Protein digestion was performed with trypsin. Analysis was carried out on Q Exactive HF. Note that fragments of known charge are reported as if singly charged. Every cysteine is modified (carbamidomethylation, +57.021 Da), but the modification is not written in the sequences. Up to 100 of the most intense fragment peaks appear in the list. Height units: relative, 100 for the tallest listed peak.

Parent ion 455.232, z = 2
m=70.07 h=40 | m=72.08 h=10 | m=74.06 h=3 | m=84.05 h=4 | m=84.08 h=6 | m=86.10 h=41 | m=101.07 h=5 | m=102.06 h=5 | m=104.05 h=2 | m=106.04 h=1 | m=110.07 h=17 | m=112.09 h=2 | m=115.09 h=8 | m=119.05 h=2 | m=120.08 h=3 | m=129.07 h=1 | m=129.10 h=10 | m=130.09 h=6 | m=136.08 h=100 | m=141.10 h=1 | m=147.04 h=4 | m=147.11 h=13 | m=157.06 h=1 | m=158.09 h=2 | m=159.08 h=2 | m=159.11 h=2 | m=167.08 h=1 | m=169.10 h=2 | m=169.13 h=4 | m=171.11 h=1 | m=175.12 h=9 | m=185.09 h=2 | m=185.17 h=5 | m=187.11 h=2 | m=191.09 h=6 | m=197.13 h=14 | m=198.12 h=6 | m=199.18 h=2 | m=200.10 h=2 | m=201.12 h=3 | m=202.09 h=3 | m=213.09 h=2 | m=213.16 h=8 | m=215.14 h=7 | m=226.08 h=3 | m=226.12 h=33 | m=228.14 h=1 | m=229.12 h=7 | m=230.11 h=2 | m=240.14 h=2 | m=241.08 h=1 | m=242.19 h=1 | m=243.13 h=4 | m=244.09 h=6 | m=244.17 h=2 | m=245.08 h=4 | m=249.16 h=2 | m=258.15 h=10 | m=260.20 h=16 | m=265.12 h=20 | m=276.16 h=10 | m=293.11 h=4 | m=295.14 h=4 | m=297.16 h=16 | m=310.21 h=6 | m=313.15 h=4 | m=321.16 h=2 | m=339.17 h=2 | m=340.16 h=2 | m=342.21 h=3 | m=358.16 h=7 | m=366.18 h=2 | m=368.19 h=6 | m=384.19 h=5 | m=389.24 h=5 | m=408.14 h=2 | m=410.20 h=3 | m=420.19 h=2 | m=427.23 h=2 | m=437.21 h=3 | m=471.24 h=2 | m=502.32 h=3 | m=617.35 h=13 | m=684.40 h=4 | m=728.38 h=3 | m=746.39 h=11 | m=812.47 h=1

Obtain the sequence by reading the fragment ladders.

Neutral mass 908.449 Da (precursor m/z 455.232, 2+).

With water plus a proton (19.018) as the starting point, the y ladder from the C-terminus reads:
y1 147.11: +128.09 = K
y2 276.16: +129.05 = E
y3 389.24: +113.08 = L/I
y4 502.32: +113.08 = L/I
y5 617.35: +115.03 = D
y6 746.39: +129.04 = E
Interval from the last y ion to the full peptide (MH+): 163.07 = Y

Start at 1.007 (a proton) and follow the b series from the N-terminus:
b2 293.11: +292.10 = tentatively E + Y, order unknown
b3 408.14: +115.03 = D

So the match is YEDLLEK, and its mass works out to 908.449 Da. The mass differences alone cannot distinguish L from I.

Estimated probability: 0.99
Interpreted peaks: immonium Y = 136.08, immonium L/I = 86.10, a2 = 265.12, y5 = 617.35, y1 = 147.11, y6 = 746.39, y2 = 276.16, y1-18 = 129.10, y2-18 = 258.15, int(EDL) = 358.16, immonium K-17 = 84.08, y1-17 = 130.09, immonium E = 102.06, y3 = 389.24, immonium E-18 = 84.05, b2 = 293.11, y4 = 502.32, int(DLL) = 342.21, y6-18 = 728.38, b3 = 408.14, int(EDLL) = 471.24